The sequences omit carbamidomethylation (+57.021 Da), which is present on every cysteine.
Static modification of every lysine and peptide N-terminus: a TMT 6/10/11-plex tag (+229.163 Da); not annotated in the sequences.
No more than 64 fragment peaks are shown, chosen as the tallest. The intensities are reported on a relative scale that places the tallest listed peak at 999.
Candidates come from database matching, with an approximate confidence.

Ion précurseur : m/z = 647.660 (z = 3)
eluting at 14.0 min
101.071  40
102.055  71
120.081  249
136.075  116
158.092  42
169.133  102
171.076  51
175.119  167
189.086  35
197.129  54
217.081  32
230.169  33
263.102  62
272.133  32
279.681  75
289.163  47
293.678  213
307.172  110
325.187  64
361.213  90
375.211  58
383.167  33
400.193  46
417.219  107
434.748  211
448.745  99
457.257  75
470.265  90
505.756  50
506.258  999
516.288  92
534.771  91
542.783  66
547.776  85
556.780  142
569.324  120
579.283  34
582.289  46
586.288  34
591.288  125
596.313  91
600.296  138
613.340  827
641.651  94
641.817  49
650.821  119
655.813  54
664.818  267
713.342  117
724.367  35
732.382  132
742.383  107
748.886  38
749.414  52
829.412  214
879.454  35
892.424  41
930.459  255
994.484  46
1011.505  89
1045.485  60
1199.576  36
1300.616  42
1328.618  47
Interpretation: RAEYFDTSEPVQNR, very strong, 99%
Modified residues: only the fixed ones; Molecular formula: C81[13C]4H130N23[15N]O28; Calculated monoisotopic mass: 1939.9591 Da; Explained intensity: 84%; Cleavages seen: 11 of 13; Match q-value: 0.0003; Protein: Pre-mRNA-splicing factor SYF1 (RCJMB04_29p4, Q5ZI64); Residues: 338-351; Protein's organism: Gallus gallus; Residues the ladder does not order: R1-E3
What each peak is:
- 175.119: y1
- 289.163: y2
- 417.219: y3
- 516.288: y4
- 613.340: y5
- 307.172: y5^2
- 742.383: y6
- 829.412: y7
- 930.459: y8
- 1045.485: y9
- 293.678: b3^2
- 749.414: b4
- 375.211: b4^2
- 448.745: b5^2
- 1011.505: b6
- 506.258: b6^2
- 556.780: b7^2
- 1199.576: b8
- 600.296: b8^2
- 1328.618: b9
- 664.818: b9^2
- 713.342: b10^2
- 158.092: y1-NH3
- 272.133: y2-NH3
- 400.193: y3-NH3
- 596.313: y5-NH3
- 724.367: y6-H2O
- 569.324: b3-NH3
- 732.382: b4-NH3
- 879.454: b5-NH3
- 994.484: b6-NH3
- 547.776: b7-H2O^2
- 591.288: b8-H2O^2
- 655.813: b9-H2O^2
- 641.651: precursor-H2O^3
- 169.133: int. PV-CO
- 171.076: int. TS-H2O
- 189.086: int. TS
- 197.129: int. PV
- 217.081: int. DT
- 263.102: int. FD
- 325.187: int. PVQ
- 101.071: imm. Q
- 102.055: imm. E
- 120.081: imm. F
- 136.075: imm. Y
- 230.169: whole tag

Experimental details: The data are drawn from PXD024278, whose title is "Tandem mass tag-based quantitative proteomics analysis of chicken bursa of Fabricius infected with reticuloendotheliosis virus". Sample organism: Gallus gallus. Sample details: strain: specific-pathogen-free chicken; material: bursa of Fabricius; fraction: 5. Protease for the digest: trypsin. Instrument = Q Exactive Plus; fragmentation = HCD.